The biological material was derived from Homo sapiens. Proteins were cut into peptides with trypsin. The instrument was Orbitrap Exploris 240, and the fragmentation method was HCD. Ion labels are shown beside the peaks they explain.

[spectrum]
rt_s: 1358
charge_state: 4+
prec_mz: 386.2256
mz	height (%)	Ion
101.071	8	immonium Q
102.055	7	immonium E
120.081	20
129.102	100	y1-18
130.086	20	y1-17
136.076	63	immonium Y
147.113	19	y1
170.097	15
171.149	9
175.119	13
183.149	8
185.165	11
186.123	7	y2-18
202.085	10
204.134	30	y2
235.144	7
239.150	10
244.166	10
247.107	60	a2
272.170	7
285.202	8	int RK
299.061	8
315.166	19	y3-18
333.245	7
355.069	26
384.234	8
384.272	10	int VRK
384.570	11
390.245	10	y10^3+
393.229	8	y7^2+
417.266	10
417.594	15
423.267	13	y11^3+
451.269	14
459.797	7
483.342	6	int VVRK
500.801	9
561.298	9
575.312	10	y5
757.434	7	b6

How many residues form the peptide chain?
Residue count: 13.

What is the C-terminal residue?
Residue: lysine (K).

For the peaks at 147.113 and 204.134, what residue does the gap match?
The residue matching the gap of 57.021 is glycine (G), residue mass 57.021.

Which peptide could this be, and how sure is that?
(-17.03)-QYVVRKPLNKEGK - high

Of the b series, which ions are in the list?
b6.